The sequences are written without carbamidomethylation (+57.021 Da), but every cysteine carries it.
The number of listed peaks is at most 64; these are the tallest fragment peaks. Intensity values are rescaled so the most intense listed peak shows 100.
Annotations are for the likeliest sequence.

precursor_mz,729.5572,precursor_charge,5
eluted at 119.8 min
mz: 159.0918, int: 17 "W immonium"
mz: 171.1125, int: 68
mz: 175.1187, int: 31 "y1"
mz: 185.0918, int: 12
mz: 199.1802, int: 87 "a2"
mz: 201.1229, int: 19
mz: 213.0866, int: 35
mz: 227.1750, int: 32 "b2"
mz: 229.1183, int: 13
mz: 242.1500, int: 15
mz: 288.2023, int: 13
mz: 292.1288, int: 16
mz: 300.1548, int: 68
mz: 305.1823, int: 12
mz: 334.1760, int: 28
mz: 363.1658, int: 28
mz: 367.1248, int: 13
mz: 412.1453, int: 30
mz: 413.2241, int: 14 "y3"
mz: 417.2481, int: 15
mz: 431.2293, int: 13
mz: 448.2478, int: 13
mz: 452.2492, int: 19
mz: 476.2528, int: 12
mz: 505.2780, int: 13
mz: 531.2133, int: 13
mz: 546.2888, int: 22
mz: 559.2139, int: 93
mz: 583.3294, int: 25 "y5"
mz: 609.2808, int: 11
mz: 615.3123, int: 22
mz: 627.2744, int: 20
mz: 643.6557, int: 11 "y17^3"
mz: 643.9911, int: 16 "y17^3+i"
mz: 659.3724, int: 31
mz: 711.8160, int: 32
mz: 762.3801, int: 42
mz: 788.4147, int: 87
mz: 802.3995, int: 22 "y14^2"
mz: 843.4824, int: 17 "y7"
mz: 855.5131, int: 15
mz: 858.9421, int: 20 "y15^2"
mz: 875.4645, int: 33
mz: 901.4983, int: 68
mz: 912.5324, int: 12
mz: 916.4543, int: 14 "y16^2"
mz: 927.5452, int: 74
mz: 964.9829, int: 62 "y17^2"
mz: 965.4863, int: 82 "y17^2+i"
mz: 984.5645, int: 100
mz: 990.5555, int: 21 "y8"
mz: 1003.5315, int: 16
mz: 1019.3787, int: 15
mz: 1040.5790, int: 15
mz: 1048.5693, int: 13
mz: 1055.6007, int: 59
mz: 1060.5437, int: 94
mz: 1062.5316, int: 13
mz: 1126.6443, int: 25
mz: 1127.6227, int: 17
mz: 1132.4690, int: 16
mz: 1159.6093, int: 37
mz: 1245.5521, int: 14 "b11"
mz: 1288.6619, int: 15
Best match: LIYSDDHGASWLQQTPDISTNSSHFLFGITHR
Match confidence: 90%
Modified residues: none
Error: +0.1 ppm
Explained intensity: 25%
Cleavages seen: 11 of 31
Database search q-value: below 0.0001
From protein: BNR/Asp-box repeat domain protein (SPO2210, Q5LRB9)
Location: 118-149
Organism: Ruegeria pomeroyi
Order not fixed by the main ion series: Y3-W11, L12-T15, S19-H24, L26-F27, G28-I29, T30-H31

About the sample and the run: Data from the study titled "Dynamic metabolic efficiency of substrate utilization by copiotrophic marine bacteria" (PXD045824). Organisms in this study: Alteromonas macleodii and Ruegeria pomeroyi DSS-3. Recorded for this sample: strain: DSS-3; material: cells; medium: acetate. Proteolytic enzyme: trypsin. Acquisition instrument: Orbitrap Fusion.